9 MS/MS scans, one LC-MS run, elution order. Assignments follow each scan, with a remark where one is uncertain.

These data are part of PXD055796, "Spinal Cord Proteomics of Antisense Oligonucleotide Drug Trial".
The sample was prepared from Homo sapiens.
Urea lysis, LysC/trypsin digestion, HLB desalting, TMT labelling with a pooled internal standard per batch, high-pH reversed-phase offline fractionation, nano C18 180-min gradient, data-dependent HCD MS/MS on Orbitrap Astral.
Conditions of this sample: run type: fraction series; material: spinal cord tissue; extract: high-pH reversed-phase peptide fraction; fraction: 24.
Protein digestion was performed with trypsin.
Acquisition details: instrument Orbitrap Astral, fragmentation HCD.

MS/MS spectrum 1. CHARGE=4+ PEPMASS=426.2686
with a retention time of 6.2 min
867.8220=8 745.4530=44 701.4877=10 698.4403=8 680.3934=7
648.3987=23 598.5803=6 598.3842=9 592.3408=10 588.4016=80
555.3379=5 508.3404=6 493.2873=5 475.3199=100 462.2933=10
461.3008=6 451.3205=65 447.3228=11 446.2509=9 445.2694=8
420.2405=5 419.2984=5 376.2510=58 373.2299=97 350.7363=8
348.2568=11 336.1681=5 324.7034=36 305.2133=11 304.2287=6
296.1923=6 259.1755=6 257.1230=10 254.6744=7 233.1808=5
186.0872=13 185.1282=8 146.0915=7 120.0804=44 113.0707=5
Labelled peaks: 451.3205 -> y1, 508.3404 -> y2, 254.6744 -> y2^2, 296.1923 -> y3^2, 648.3987 -> y4, 324.7034 -> y4^2, 745.4530 -> y5, 373.2299 -> y5^2, 376.2510 -> b1, 475.3199 -> b2, 588.4016 -> b3, 701.4877 -> b4, 348.2568 -> a1, 447.3228 -> a2, 185.1282 -> internal IA, 186.0872 -> internal GQ, 257.1230 -> internal AGQ, 305.2133 -> intact tag
Call: (+304.21)-AVLIAGQPGT(-18.01)GK(+304.21)
P(correct): 90%
Molecular formula: C65[13C]14H134N16[15N]4O20 | Protein match: RuvB-like 2 (RUVBL2, Q9Y230) | Residues whose order the peaks leave open: A5-Q7

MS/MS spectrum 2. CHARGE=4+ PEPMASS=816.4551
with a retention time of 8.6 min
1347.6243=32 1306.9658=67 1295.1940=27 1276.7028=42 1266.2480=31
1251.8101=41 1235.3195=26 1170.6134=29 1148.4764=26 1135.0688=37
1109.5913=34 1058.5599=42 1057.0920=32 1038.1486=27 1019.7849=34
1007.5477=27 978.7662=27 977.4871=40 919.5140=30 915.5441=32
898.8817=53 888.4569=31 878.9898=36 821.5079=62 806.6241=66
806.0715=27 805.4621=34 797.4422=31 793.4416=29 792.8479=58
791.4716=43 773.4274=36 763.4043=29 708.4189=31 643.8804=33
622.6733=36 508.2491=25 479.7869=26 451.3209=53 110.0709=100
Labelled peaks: 451.3209 -> y1, 708.4189 -> y3, 821.5079 -> y4, 479.7869 -> y5^2, 643.8804 -> y8^2, 773.4274 -> b11^2, 508.2491 -> internal HLQE, 110.0709 -> imm H
Call: (+304.21)-PM(+15.99)PPRPPLPNQQFGVSLQHLQEK(+304.21)
P(correct): 65%
Other contenders: none of these, probability 35%

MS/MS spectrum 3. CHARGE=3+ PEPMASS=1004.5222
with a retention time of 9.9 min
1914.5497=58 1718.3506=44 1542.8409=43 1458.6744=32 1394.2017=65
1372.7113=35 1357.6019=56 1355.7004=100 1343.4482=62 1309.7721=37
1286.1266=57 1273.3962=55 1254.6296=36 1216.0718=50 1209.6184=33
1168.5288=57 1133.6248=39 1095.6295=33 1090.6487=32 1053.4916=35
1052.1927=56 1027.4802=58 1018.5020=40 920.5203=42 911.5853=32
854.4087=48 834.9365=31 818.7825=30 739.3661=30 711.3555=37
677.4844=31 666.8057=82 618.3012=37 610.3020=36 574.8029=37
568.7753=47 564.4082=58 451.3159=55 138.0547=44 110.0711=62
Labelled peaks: 451.3159 -> y1, 564.4082 -> y2, 677.4844 -> y3, 911.5853 -> y5, 739.3661 -> b4, 110.0711 -> imm H
Call: (+304.21)-STMDNPTTTQYASLM(+15.99)HSFILK(+304.21) as its M+1 isotope
P(correct): 70%
Other contenders: (+304.21)-STM(+15.99)DNPTTTQYASLMHSFILK(+304.21) as its M+1 isotope, probability 10%; (+304.21)-STMDNP(+15.99)TTTQYASLMHSFILK(+304.21) as its M+1 isotope, probability 10%
The peaks do not settle the modification site.
Protein match: Dynein light chain roadblock-type 1 (DYNLRB1, Q9NP97)

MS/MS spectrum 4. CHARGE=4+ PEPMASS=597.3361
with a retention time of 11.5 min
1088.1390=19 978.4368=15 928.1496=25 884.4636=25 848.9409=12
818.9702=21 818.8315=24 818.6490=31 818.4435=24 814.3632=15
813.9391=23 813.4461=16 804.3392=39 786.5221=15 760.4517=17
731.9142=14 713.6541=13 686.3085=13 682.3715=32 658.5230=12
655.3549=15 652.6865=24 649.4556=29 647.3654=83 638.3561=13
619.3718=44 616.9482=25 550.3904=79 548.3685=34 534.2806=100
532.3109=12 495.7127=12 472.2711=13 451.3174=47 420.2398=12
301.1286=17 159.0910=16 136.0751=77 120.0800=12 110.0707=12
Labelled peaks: 451.3174 -> y1, 550.3904 -> y2, 649.4556 -> y3, 786.5221 -> y4, 532.3109 -> y6^2, 682.3715 -> y8^2, 731.9142 -> y9^2, 813.4461 -> y10^2, 420.2398 -> b1, 534.2806 -> b2, 647.3654 -> b3, 760.4517 -> b4, 619.3718 -> a3, 301.1286 -> internal WN, 110.0707 -> imm H, 136.0751 -> imm Y, 159.0910 -> imm W
Call: (+304.21)-DNLLYVWNNYHVVK(+304.21) as its M+1 isotope
P(correct): 99%
Molecular formula: C100[13C]14H171N23[15N]4O28 | Protein match: Adhesion G protein-coupled receptor L3 (ADGRL3, Q9HAR2) | Residues whose order the peaks leave open: W7-N8, N9-Y10

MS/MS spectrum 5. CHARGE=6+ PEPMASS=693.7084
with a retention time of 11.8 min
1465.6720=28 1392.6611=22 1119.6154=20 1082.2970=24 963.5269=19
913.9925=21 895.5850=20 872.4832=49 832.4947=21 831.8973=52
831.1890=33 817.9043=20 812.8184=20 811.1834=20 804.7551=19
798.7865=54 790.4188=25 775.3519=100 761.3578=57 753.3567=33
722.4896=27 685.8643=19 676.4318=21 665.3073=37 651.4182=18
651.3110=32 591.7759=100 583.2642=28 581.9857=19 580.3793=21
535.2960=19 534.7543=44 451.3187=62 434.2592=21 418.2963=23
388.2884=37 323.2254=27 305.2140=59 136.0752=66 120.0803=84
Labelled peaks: 451.3187 -> y1, 872.4832 -> y9^2, 581.9857 -> y9^3, 798.7865 -> y12^3, 434.2592 -> b1, 534.7543 -> b6^2, 591.7759 -> b7^2, 665.3073 -> b8^2, 775.3519 -> b10^2, 831.8973 -> b11^2, 804.7551 -> b15^3, 583.2642 -> b7-NH3^2, 580.3793 -> internal FK(+304.21), 120.0803 -> imm F, 136.0752 -> imm Y, 305.2140 -> intact tag
Call: (+304.21)-EYHYGNNFGYIVAFK(+304.21)PFDGEEWK(+304.21)K(+304.21) as its M+2 isotope
P(correct): 90%
Molecular formula: C173[13C]28H288N36[15N]8O50 | Protein match: Contactin-1 (CNTN1, Q12860) | Residues whose order the peaks leave open: Y2-N6, G9-Y10, A13-K15, P16-K23

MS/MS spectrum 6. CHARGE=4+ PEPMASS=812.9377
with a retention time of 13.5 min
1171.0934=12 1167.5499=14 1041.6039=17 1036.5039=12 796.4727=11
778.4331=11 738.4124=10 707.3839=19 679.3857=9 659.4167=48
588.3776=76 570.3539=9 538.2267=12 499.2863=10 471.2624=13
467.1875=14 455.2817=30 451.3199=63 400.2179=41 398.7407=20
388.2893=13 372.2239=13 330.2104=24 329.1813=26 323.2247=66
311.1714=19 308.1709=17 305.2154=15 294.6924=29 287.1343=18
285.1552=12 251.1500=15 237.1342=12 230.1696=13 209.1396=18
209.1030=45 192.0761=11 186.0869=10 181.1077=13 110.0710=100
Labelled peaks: 451.3199 -> y1, 588.3776 -> y2, 294.6924 -> y2^2, 659.4167 -> y3, 330.2104 -> y3^2, 796.4727 -> y4, 398.7407 -> y4^2, 455.2817 -> y5^2, 499.2863 -> y11^3, 181.1077 -> internal AH-CO, 186.0869 -> internal NA, 209.1030 -> internal AH, 209.1396 -> internal HV-CO, 237.1342 -> internal HV, 251.1500 -> internal LH, 285.1552 -> internal NAV, 287.1343 -> internal TNA, 308.1709 -> internal VAH, 467.1875 -> internal HVDD, 110.0710 -> imm H, 305.2154 -> intact tag
Call: (+304.21)-LTNAVAHVDDMPNALSALSDLHAHK(+304.21)
P(correct): 90%
Molecular formula: C129[13C]14H232N36[15N]4O43S | Protein match: Hemoglobin subunit alpha (HBA1, P69905) | Residues whose order the peaks leave open: L1-A14, L15-D20

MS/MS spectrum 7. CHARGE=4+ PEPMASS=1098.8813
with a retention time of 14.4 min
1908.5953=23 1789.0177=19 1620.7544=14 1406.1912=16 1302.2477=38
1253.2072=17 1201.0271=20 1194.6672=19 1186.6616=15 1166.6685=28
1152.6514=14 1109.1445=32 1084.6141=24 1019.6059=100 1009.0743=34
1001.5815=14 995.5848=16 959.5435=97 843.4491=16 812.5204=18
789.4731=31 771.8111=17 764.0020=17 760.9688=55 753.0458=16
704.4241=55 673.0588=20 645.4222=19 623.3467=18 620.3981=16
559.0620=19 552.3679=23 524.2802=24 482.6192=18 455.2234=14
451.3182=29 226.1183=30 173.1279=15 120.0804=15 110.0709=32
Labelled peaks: 451.3182 -> y1, 552.3679 -> y2, 1019.6059 -> y7, 1166.6685 -> y8, 1789.0177 -> y14, 704.4241 -> b7^2, 760.9688 -> b8^2, 789.4731 -> b9^2, 959.5435 -> b13^2, 1009.0743 -> b14^2, 1109.1445 -> b16^2, 1152.6514 -> b17^2, 1302.2477 -> b20^2, 1001.5815 -> y7-H2O, 1194.6672 -> b18-NH3^2, 226.1183 -> internal PQ, 524.2802 -> internal PQVQA, 623.3467 -> internal PQVQAV, 120.0804 -> imm F
Call: (+304.21)-IK(+304.21)QDSNLIGPEGGVLSSTVVPQVQAVFPEGALTK(+304.21) as its M+1 isotope
P(correct): 90%
Molecular formula: C179[13C]21H331N43[15N]6O59 | Protein match: Ankyrin-2 (ANK2, Q01484) | Residues whose order the peaks leave open: I1-L7, P10-G13, L15-S16, T18-V20, P21-V26, P28-L32

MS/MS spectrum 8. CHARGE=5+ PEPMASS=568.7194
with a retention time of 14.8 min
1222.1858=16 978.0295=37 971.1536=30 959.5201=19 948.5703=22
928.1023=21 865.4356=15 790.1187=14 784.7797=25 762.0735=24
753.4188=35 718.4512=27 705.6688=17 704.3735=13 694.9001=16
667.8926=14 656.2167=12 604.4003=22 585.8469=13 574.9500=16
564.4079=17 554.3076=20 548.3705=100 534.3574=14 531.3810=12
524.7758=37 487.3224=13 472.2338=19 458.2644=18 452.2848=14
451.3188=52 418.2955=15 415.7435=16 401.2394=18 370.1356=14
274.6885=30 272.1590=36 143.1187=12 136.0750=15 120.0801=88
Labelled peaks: 451.3188 -> y1, 564.4079 -> y2, 604.4003 -> b3, 718.4512 -> b4, 487.3224 -> b2-H2O, 136.0750 -> imm Y
Call: (+304.21)-VTVNTNMVDLNDYLQHILK(+304.21) as its M+1 isotope
P(correct): 60%
Other contenders: none of these, probability 40%

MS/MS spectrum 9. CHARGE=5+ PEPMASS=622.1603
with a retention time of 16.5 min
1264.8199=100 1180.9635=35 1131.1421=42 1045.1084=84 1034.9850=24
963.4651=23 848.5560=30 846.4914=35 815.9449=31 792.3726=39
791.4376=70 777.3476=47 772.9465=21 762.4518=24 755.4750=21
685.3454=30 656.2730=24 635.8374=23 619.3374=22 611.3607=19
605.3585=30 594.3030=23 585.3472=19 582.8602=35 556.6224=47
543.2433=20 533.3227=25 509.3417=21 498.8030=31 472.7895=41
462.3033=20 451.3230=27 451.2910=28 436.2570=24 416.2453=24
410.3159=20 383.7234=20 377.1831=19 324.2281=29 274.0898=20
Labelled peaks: 451.3230 -> y1, 848.5560 -> y5, 533.3227 -> b2, 605.3585 -> y3-NH3
Call: (+304.21)-VELNALMTDETISNVPILILGNK(+304.21) as its M+1 isotope
P(correct): 60%
Other contenders: none of these, probability 40%